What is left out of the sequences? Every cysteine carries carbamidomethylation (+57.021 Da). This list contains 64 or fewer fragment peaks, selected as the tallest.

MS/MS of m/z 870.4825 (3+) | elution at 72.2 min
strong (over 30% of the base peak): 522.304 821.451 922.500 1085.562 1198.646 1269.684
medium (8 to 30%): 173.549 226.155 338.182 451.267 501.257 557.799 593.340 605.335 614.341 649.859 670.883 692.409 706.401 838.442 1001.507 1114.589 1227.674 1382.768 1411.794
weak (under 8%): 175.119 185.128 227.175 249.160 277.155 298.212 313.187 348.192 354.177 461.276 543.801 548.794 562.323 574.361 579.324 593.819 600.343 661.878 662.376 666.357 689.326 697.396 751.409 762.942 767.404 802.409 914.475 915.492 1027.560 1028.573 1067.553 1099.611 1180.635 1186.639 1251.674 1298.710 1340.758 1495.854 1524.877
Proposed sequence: SPKPQQTAYLLLALYTEVAALYR
ID confidence: 0.99
Chemical formula: C122H193N29O34; Mass error: -0.3 ppm; Share of listed intensity explained: 90%; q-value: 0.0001; Residues the ladder does not order: S1-K3, P4-Q6
Matched peaks: 175.119 -> y1 | 185.128 -> internal LA | 226.155 -> internal PK | 227.175 -> internal LL | 249.160 -> internal YL-CO | 277.155 -> internal YL | 298.212 -> internal LLA | 313.187 -> b3 | 338.182 -> y2 | 348.192 -> internal AYL | 354.177 -> internal PQQ | 451.267 -> y3 | 461.276 -> internal AYLL | 501.257 -> b9²⁺ | 522.304 -> y4 | 548.794 -> b10-H2O²⁺ | 557.799 -> b10²⁺ | 579.324 -> internal PKPQQ | 593.340 -> y5 | 605.335 -> b11-H2O²⁺ | 614.341 -> b11²⁺ | 661.878 -> b12-H2O²⁺ | 662.376 -> b12-NH3²⁺ | 666.357 -> b6 | 670.883 -> b12²⁺ | 689.326 -> internal PQQTAY | 692.409 -> y6 | 697.396 -> b13-H2O²⁺ | 706.401 -> b13²⁺ | 762.942 -> b14²⁺ | 767.404 -> b7 | 821.451 -> y7 | 838.442 -> b8 | 922.500 -> y8 | 1001.507 -> b9 | 1067.553 -> y9-H2O | 1085.562 -> y9 | 1114.589 -> b10 | 1180.635 -> y10-H2O | 1198.646 -> y10 | 1227.674 -> b11 | 1251.674 -> y11-H2O | 1269.684 -> y11 | 1340.758 -> b12 | 1382.768 -> y12 | 1411.794 -> b13 | 1495.854 -> y13 | 1524.877 -> b14

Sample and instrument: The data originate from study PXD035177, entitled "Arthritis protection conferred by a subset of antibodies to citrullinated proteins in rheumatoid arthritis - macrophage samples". The sample material stems from Mus musculus. The sample: material: macrophage protein extract; treatment: LPS stimulation overnight; dose: 500 ng/ml LPS; extract: immunoprecipitation with biotinylated monoclonal antibody. Digestion enzyme: trypsin. The spectra come from Orbitrap Fusion Lumos, and fragmentation was by HCD.